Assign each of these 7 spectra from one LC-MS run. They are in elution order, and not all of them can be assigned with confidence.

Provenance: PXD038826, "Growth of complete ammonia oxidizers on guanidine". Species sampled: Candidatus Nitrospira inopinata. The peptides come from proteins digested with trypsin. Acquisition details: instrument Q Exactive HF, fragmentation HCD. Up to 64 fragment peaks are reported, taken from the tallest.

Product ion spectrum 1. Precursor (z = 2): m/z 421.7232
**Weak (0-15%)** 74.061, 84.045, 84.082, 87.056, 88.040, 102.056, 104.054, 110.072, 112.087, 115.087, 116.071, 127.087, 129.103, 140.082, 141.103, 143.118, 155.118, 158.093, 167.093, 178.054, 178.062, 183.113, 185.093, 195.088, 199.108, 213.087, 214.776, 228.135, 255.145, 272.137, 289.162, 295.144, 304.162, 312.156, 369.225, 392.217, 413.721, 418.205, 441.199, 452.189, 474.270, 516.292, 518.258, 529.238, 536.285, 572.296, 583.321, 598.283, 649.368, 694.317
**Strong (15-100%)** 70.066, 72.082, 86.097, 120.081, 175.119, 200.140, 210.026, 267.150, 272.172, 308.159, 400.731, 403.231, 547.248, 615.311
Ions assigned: a2 (200.140), y5 (615.311), immonium L/I (86.097), immonium P (70.066), y1 (175.119), immonium V (72.082), y3 (403.231), y5++ (308.159), y4 (518.258), internal-PD (213.087), b2 (228.135), immonium R-NH3 (112.087), y1-NH3 (158.093), y5-NH3 (598.283), immonium D (88.040), internal-PDV (312.156), immonium E-H2O (84.045), a1 (87.056), internal-PD-CO (185.093), y2 (304.162), immonium E (102.056), internal-PDVE (441.199)
Possible identities:
* NIPDVER (0.85)
* none of these (0.15)
Elemental formula: C35H59N11O13
Bonds covered: 5 of 6
Stretches of unproven order: N1-I2

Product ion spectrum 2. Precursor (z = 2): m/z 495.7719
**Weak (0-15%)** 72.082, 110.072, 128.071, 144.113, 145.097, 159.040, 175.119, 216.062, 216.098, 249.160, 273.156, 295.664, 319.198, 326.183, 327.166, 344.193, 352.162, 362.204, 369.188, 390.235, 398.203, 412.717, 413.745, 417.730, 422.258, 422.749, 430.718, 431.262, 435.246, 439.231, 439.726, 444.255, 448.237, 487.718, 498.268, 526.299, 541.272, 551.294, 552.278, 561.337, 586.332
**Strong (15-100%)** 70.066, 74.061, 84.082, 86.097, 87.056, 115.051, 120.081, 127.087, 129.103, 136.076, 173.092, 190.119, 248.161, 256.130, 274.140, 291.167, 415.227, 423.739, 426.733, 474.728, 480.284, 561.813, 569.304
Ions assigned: none
Possible identities: no confident match

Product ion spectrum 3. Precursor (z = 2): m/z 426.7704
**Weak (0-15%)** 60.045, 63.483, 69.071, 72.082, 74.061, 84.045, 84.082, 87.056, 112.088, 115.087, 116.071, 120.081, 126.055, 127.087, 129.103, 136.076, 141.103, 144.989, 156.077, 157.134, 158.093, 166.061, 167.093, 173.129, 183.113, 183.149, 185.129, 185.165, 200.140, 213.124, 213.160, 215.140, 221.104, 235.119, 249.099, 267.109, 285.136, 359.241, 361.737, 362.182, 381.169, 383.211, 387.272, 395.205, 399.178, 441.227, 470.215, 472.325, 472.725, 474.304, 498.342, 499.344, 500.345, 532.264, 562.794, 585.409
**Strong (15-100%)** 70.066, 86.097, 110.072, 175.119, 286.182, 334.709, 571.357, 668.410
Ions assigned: immonium P (70.066), y6++ (334.709), immonium L/I (86.097), y5 (571.357), y5++ (286.182), y1 (175.119), y6 (668.410), a2 (157.134), immonium V (72.082), y4 (474.304), b2 (185.129), internal-VL (213.160), y1-NH3 (158.093), immonium R-NH3 (112.088), immonium S (60.045), y3 (387.272), internal-VL-CO (185.165)
Possible identities:
* LAPPSVLR (0.75)
* none of these (0.25)

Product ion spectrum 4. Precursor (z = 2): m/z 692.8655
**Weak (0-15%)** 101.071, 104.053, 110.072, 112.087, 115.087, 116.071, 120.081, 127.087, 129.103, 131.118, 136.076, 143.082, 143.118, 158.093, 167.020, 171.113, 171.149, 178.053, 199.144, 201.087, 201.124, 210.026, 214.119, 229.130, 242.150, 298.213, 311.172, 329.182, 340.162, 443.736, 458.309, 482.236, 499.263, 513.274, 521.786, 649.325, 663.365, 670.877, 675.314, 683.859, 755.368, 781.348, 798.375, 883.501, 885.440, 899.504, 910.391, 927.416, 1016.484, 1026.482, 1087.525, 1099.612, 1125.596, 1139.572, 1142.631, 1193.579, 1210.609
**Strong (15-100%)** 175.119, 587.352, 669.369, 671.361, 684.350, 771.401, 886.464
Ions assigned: prec-NH3++ (684.350), y1 (175.119), y6 (669.369), b2 (199.144), prec-H2O++ (683.859), a2 (171.149), y1-NH3 (158.093), b3 (298.213), y10 (1087.525), y8 (885.440), immonium R-NH3 (112.087), b12-NH3 (1193.579), y9 (1016.484), b12 (1210.609), immonium M (104.053)
Possible identities:
* VVVAMTDPNPSVR (0.40)
* none of these (0.60)

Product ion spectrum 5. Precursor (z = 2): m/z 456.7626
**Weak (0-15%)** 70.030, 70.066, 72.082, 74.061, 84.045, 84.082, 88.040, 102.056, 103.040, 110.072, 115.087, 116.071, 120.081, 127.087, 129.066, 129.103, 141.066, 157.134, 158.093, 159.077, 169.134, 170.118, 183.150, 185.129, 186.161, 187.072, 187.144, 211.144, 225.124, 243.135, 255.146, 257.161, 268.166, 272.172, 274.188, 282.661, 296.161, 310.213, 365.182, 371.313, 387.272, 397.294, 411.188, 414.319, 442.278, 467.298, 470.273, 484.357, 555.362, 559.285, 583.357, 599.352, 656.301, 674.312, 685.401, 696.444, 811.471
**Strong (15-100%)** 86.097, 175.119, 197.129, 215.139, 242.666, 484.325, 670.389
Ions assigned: y4 (484.325), a2 (215.139), immonium L/I (86.097), y4++ (242.666), y6 (670.389), y1 (175.119), immonium P (70.066), internal-AD (187.072), y5 (599.352), b2-H2O (225.124), b3-H2O (296.161), y3 (387.272), a1 (102.056), b2 (243.135), y4-NH3 (467.298), y2 (274.188), internal-AD-CO (159.077), internal-PL (211.144), immonium E-H2O (84.045), internal-PL-CO (183.150), immonium V (72.082), y2-NH3 (257.161), internal-IA-CO (157.134), internal-IA (185.129), b4-H2O (411.188), internal-PLV (310.213), immonium D (88.040), y1-NH3 (158.093)
Possible identities:
* EIADPLVR (0.98)
Elemental formula: C40H69N11O13
Bonds covered: 6 of 7
Stretches of unproven order: E1-I2
Probable second peptide in the scan: ARLEILDTGEPR (3+, m/z 457.25): y2 (272.172), b4 (470.273), y5 (559.285), b5 (583.357), y6 (674.312), b6 (696.444), b7 (811.471)

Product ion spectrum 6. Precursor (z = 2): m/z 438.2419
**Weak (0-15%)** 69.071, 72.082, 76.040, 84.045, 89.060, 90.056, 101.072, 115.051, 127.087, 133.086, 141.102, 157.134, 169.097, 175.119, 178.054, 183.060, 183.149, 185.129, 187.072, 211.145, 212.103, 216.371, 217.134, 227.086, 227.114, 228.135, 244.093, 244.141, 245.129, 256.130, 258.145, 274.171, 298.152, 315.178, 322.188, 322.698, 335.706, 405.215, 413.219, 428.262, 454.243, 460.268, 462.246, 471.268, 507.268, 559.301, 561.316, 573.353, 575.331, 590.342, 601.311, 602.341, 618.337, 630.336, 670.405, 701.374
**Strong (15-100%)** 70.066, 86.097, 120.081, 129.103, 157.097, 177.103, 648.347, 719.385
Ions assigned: a2 (129.103), immonium L/I (86.097), y7 (719.385), b2 (157.097), b3 (258.145), y6 (618.337), y1 (175.119), internal-IA-CO (157.134), b7 (630.336), internal-IA (185.129), y6-NH3 (601.311), b6 (559.301), b8 (701.374), y5 (561.316), immonium V (72.082)
Possible identities:
* VGTGMIAAR (0.15)
* KEGAMLAR (0.10)
* none of these (0.75)
The evidence is split between these peptides.

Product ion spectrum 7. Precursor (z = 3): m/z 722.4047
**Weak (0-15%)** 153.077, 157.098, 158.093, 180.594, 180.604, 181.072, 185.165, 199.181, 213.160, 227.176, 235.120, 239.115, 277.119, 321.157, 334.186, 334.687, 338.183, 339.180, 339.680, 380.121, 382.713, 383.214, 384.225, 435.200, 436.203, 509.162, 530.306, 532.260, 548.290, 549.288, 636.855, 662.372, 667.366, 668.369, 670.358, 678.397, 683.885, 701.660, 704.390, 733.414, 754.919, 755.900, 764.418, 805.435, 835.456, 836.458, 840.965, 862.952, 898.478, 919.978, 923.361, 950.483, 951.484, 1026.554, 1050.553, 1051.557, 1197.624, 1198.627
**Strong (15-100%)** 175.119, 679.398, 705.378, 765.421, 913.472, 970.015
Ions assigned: y16++ (913.472), y17++ (970.015), y1 (175.119), a2 (199.181), b2 (227.176), y15++ (862.952), y14++ (805.435), y13++ (755.900), y1-NH3 (158.093), y18++ (1026.554)
Possible identities:
* LLITDVALRDGHQC(+57.02)LLATR (0.90)
Elemental formula: C93H161N29O28S
Bonds covered: 7 of 18
Stretches of unproven order: A7-T18